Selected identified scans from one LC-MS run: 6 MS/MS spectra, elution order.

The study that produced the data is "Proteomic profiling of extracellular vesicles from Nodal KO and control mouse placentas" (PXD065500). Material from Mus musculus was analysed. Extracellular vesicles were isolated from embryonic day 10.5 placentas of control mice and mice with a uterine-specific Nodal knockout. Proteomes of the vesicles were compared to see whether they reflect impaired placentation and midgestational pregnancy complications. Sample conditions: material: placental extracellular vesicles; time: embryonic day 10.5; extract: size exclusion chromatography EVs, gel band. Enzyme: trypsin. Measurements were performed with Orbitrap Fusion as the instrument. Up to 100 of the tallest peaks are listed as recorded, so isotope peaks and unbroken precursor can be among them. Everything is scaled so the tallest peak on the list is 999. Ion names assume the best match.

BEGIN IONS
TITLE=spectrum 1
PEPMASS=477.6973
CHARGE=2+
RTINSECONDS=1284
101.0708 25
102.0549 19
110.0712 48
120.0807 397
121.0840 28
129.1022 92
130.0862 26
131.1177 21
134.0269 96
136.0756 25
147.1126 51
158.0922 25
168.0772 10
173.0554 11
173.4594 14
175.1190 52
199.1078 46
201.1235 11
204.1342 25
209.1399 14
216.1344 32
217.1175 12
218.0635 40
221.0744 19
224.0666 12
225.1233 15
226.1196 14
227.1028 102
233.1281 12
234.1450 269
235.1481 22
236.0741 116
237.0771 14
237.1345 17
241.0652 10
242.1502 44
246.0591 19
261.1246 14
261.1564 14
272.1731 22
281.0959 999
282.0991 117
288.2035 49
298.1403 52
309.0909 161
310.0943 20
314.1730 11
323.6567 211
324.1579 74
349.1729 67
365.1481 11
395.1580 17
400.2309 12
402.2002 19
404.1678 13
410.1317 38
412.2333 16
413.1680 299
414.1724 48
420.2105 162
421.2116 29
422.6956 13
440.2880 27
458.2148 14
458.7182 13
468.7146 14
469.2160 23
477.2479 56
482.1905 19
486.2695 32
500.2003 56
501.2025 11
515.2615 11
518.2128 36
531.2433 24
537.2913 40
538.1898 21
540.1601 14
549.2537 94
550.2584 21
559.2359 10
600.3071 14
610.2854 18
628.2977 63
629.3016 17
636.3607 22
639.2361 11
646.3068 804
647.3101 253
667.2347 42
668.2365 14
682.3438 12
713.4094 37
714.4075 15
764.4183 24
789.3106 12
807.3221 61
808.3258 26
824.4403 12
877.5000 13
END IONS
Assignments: 147.1126 = y1 +K, 234.1450 = y2 +S, 349.1729 = y3 +D, 420.2105 = y4 +A, 549.2537 = y5 +E, 646.3068 = y6 +P, 323.6567 = y6 2+, 807.3221 = y7 +C[+58.0055], 404.1678 = y7 2+, 309.0909 = b2 +FC[+58.0055], 129.1022 = y1-H2O, 130.0862 = y1-NH3, 216.1344 = y2-H2O, 217.1175 = y2-NH3, 402.2002 = y4-H2O, 531.2433 = y5-H2O, 628.2977 = y6-H2O, 789.3106 = y7-H2O, 395.1580 = y7-H2O 2+, 281.0959 = a2, 199.1078 = int PE-CO, 227.1028 = int PE, 298.1403 = int PEA, 413.1680 = int PEAD, 500.2003 = int PEADS, 102.0549 = imm. E, 120.0807 = imm. F, 121.0840 = imm. F isotope, 235.1481 = y2 isotope, 282.0991 = a2 isotope, 310.0943 = b2 isotope, 324.1579 = y6 2+ isotope, 414.1724 = int PEAD isotope, 421.2116 = y4 isotope, 501.2025 = int PEADS isotope, 550.2584 = y5 isotope, 629.3016 = y6-H2O isotope, 647.3101 = y6 isotope, 808.3258 = y7 isotope
Rank 1: FC[+58.0055]PEADSK
Match probability: 90%
Taxon: Mus musculus

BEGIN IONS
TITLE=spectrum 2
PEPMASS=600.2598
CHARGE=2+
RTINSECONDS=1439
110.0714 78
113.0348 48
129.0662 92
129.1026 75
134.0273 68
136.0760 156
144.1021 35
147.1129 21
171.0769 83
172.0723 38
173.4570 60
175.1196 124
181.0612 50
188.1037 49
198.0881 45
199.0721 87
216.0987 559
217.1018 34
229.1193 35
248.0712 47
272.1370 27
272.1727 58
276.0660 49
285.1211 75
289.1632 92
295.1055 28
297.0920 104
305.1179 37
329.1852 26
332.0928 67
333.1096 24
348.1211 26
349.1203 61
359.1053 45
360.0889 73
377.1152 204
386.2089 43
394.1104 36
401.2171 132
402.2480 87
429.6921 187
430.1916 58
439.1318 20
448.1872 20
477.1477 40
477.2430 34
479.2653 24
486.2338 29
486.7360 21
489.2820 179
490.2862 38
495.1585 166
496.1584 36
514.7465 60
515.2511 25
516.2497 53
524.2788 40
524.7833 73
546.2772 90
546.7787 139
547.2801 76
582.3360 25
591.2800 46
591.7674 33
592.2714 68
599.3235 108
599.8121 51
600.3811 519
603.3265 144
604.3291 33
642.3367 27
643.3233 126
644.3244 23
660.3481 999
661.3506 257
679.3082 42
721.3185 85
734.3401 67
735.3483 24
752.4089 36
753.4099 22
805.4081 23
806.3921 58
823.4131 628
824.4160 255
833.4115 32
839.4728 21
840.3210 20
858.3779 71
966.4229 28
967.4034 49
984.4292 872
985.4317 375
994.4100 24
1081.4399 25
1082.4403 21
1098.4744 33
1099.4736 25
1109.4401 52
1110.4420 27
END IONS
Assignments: 175.1196 = y1 +R, 289.1632 = y2 +N, 402.2480 = y3 +L, 489.2820 = y4 +S, 603.3265 = y5 +N, 660.3481 = y6 +G, 823.4131 = y7 +Y, 984.4292 = y8 +C[+58.0055], 1098.4744 = y9 +N, 216.0987 = b2 +TN, 377.1152 = b3 +C[+58.0055], 272.1370 = y2-NH3, 642.3367 = y6-H2O, 643.3233 = y6-NH3, 805.4081 = y7-H2O, 806.3921 = y7-NH3, 966.4229 = y8-H2O, 967.4034 = y8-NH3, 1081.4399 = y9-NH3, 198.0881 = b2-H2O, 199.0721 = b2-NH3, 359.1053 = b3-H2O, 360.0889 = b3-NH3, 188.1037 = a2, 349.1203 = a3, 172.0723 = int GN, 248.0712 = int NC[+58.0055]-CO, 276.0660 = int NC[+58.0055], 439.1318 = int NC[+58.0055]Y, 496.1584 = int NC[+58.0055]YG, 136.0760 = imm. Y, 217.1018 = b2 isotope, 490.2862 = y4 isotope, 604.3291 = y5 isotope, 644.3244 = y6-NH3 isotope, 661.3506 = y6 isotope, 824.4160 = y7 isotope, 985.4317 = y8 isotope, 1082.4403 = y9-NH3 isotope, 1099.4736 = y9 isotope
Rank 1: TNC[+58.0055]YGNSLNR
Match probability: 90%
Taxon: Mus musculus

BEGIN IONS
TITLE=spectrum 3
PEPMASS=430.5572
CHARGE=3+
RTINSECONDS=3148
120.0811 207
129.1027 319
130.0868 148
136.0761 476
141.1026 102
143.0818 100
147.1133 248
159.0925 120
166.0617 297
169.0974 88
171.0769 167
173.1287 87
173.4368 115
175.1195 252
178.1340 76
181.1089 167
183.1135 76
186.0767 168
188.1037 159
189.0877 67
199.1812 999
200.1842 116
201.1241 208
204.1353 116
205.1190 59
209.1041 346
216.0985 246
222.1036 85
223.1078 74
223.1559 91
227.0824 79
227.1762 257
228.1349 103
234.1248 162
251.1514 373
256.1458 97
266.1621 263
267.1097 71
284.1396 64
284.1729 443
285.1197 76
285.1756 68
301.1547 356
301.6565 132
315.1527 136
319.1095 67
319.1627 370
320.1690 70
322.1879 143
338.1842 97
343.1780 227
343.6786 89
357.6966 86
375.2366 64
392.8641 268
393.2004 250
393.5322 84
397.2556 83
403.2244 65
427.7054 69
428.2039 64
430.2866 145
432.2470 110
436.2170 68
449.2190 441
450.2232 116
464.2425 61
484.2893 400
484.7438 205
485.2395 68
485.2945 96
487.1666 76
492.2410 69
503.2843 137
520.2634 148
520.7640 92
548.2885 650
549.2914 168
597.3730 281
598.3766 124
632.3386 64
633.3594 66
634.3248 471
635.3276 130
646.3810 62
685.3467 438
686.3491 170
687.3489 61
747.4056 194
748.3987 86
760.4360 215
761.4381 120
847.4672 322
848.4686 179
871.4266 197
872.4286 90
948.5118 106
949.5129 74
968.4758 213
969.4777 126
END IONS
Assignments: 175.1195 = y1 +R, 449.2190 = y3 +LC[+58.0055], 548.2885 = y4 +V, 685.3467 = y5 +H, 343.1780 = y5 2+, 871.4266 = y6 +W, 436.2170 = y6 2+, 968.4758 = y7 +P, 484.7438 = y7 2+, 520.2634 = y8 2+ +A, 392.8641 = y9 3+ +H, 251.1514 = b2 +IH, 322.1879 = b3 +A, 319.1095 = y2-NH3, 427.7054 = y6-NH3 2+, 223.1559 = a2, 492.2410 = int HAPW, 633.3594 = int PWHVL, 159.0925 = imm. W, 343.6786 = y5 2+ isotope, 393.2004 = y9 3+ isotope, 393.5322 = y9 3+ 2nd isotope, 428.2039 = y6-NH3 2+ isotope, 450.2232 = y3 isotope, 485.2395 = y7 2+ isotope, 520.7640 = y8 2+ isotope, 549.2914 = y4 isotope, 686.3491 = y5 isotope, 687.3489 = y5 2nd isotope, 872.4286 = y6 isotope, 969.4777 = y7 isotope
Rank 1: IHAPWHVLC[+58.0055]R
Match probability: 90%
Taxon: Mus musculus
Likely co-fragmented peptide: LINTSYLSIHK [z=3] - 147.1133 = y1, 227.1762 = b2, 284.1729 = y2, 397.2556 = y3, 484.2893 = y4, 597.3730 = y5, 760.4360 = y6, 847.4672 = y7, 948.5118 = y8

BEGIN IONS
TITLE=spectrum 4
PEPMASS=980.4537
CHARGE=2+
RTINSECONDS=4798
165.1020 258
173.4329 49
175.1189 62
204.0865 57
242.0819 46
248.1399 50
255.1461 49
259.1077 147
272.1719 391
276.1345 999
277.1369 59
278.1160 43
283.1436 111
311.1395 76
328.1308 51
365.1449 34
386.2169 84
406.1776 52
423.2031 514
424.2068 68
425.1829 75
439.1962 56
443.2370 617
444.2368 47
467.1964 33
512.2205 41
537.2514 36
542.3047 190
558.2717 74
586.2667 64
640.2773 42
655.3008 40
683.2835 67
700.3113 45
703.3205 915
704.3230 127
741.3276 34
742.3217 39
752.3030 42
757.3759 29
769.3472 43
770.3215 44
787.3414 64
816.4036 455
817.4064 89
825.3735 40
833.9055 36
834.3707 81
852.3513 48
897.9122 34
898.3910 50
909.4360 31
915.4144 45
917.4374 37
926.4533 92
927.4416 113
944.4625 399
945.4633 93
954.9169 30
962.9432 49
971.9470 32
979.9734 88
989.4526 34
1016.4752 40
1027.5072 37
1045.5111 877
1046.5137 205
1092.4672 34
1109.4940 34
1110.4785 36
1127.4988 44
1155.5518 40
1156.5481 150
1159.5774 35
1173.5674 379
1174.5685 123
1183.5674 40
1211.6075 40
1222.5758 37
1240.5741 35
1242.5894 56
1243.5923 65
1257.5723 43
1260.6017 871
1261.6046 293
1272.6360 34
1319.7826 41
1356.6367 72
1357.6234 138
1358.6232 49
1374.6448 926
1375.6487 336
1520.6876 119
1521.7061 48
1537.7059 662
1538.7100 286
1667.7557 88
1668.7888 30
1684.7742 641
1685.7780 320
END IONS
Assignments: 175.1189 = y1 +R, 272.1719 = y2 +P, 386.2169 = y3 +N, 443.2370 = y4 +G, 542.3047 = y5 +V, 703.3205 = y6 +C[+58.0055], 816.4036 = y7 +I, 944.4625 = y8 +Q, 1045.5111 = y9 +T, 1173.5674 = y10 +Q, 1260.6017 = y11 +S, 1374.6448 = y12 +N, 1537.7059 = y13 +Y, 1684.7742 = y14 +F, 276.1345 = b2 +FQ, 423.2031 = b3 +F, 586.2667 = b4 +Y, 700.3113 = b5 +N, 787.3414 = b6 +S, 255.1461 = y2-NH3, 927.4416 = y8-NH3, 1027.5072 = y9-H2O, 1155.5518 = y10-H2O, 1156.5481 = y10-NH3, 1242.5894 = y11-H2O, 1356.6367 = y12-H2O, 1357.6234 = y12-NH3, 1520.6876 = y13-NH3, 1667.7557 = y14-NH3, 834.3707 = y14-NH3 2+, 897.9122 = y15-H2O 2+, 259.1077 = b2-NH3, 406.1776 = b3-NH3, 683.2835 = b5-NH3, 770.3215 = b6-NH3, 1240.5741 = b10-NH3, 248.1399 = a2, 558.2717 = a4, 971.9470 = p-NH3 2+, 278.1160 = int YN, 283.1436 = int FY-CO, 311.1395 = int FY, 365.1449 = int YNS, 425.1829 = int FYN, 439.1962 = int QFY, 512.2205 = int FYNS, 277.1369 = b2 isotope, 424.2068 = b3 isotope, 444.2368 = y4 isotope, 704.3230 = y6 isotope, 817.4064 = y7 isotope, 945.4633 = y8 isotope, 1046.5137 = y9 isotope, 1174.5685 = y10 isotope, 1243.5923 = y11-H2O isotope, 1261.6046 = y11 isotope, 1358.6232 = y12-NH3 isotope, 1375.6487 = y12 isotope, 1521.7061 = y13-NH3 isotope, 1538.7100 = y13 isotope, 1685.7780 = y14 isotope
Rank 1: FQFYNSQTQIC[+58.0055]VGNPR
Match probability: 90%
Taxon: Mus musculus

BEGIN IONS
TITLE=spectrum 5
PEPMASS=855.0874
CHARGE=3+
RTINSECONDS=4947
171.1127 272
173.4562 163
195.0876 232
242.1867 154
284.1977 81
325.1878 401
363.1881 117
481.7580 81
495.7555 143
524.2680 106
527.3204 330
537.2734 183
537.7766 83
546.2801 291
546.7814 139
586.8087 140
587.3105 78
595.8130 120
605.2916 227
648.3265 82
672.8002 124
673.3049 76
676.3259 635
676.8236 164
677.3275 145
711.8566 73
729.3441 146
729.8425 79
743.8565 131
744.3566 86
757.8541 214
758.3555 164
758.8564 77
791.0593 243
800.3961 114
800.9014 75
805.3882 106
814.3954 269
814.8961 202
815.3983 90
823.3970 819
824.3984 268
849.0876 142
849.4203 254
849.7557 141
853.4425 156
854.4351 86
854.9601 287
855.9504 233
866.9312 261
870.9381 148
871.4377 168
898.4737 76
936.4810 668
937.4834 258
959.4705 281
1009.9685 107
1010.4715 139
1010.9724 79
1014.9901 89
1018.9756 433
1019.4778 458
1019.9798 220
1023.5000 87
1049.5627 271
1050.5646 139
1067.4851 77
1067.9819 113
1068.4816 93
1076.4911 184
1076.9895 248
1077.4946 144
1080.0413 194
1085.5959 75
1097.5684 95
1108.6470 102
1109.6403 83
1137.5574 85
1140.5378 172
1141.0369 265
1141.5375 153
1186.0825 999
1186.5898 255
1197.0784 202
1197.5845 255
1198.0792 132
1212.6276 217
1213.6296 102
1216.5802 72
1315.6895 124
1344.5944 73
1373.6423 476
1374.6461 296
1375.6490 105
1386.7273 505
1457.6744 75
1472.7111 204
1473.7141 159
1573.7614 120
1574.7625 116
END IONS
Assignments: 363.1881 = y3 +SEK, 605.2916 = y5 +NQ, 676.3259 = y6 +A, 823.3970 = y7 +F, 936.4810 = y8 +L, 1049.5627 = y9 +L, 1212.6276 = y10 +Y, 1373.6423 = y11 +C[+58.0055], 1472.7111 = y12 +V, 1573.7614 = y13 +T, 1018.9756 = y17 2+, 1076.4911 = y18 2+ +D, 1140.5378 = y19 2+ +K, 1197.0784 = y20 2+ +L, 171.1127 = b2 +AV, 284.1977 = b3 +L, 527.3204 = b5 +KD, 853.4425 = b8 +PND, 495.7555 = b9 2+ +H, 546.2801 = b10 2+ +T, 595.8130 = b11 2+ +V, 757.8541 = b13 2+ +C[+58.0055]Y, 814.3954 = b14 2+ +L, 870.9381 = b15 2+ +L, 805.3882 = y7-H2O, 1009.9685 = y17-H2O 2+, 1067.4851 = y18-H2O 2+, 1067.9819 = y18-NH3 2+, 537.2734 = b10-H2O 2+, 586.8087 = b11-H2O 2+, 849.0876 = p-H2O 3+, 849.4203 = p-NH3 3+, 242.1867 = int LK, 537.7766 = b10-H2O 2+ isotope, 546.7814 = b10 2+ isotope, 587.3105 = b11-H2O 2+ isotope, 677.3275 = y6 isotope, 758.3555 = b13 2+ isotope, 758.8564 = b13 2+ 2nd isotope, 814.8961 = b14 2+ isotope, 815.3983 = b14 2+ 2nd isotope, 824.3984 = y7 isotope, 849.7557 = p-NH3 3+ isotope, 854.4351 = b8 isotope, 871.4377 = b15 2+ isotope, 937.4834 = y8 isotope, 1010.4715 = y17-H2O 2+ isotope, 1010.9724 = y17-H2O 2+ 2nd isotope, 1019.4778 = y17 2+ isotope, 1019.9798 = y17 2+ 2nd isotope, 1050.5646 = y9 isotope, 1068.4816 = y18-NH3 2+ isotope, 1076.9895 = y18 2+ isotope, 1077.4946 = y18 2+ 2nd isotope, 1141.0369 = y19 2+ isotope, 1141.5375 = y19 2+ 2nd isotope, 1197.5845 = y20 2+ isotope, 1198.0792 = y20 2+ 2nd isotope, 1213.6296 = y10 isotope, 1374.6461 = y11 isotope, 1375.6490 = y11 2nd isotope, 1473.7141 = y12 isotope, 1574.7625 = y13 isotope
Rank 1: AVLKDPNDHTVC[+58.0055]YLLFANQSEK
Match probability: 90%
Taxon: Mus musculus

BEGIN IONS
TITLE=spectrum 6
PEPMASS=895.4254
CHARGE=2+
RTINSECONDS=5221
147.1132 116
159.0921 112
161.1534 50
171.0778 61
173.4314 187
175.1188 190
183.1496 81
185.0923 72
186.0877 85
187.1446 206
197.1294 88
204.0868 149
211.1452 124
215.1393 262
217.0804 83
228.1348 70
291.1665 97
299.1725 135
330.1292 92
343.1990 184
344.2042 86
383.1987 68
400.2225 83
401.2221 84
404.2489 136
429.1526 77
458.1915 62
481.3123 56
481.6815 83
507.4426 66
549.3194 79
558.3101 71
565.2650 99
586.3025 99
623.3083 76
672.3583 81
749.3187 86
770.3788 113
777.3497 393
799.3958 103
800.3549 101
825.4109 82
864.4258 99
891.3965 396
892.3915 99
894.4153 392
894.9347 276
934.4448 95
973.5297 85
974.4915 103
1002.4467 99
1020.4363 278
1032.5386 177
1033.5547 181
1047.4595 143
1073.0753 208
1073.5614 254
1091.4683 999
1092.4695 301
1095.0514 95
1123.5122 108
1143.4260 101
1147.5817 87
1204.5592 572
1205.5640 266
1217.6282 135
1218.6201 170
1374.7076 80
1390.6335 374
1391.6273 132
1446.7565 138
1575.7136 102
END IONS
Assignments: 147.1132 = y1 +K, 291.1665 = y3 +GS, 404.2489 = y4 +L, 565.2650 = y5 +C[+58.0055], 777.3497 = y7 +PD, 891.3965 = y8 +N, 1020.4363 = y9 +E, 1091.4683 = y10 +A, 1204.5592 = y11 +I, 1390.6335 = y12 +W, 1575.7136 = y14 +GQ, 215.1393 = b2 +TL, 400.2225 = b4 +GQ, 586.3025 = b5 +W, 197.1294 = b2-H2O, 383.1987 = b4-NH3, 187.1446 = a2, 558.3101 = a5, 186.0877 = int GQ, 299.1725 = int LGQ, 159.0921 = imm. W, 892.3915 = y8 isotope, 1092.4695 = y10 isotope, 1205.5640 = y11 isotope, 1391.6273 = y12 isotope
Rank 1: TLGQWIAENPDC[+58.0055]LGSK
Match probability: 90%
Taxon: Mus musculus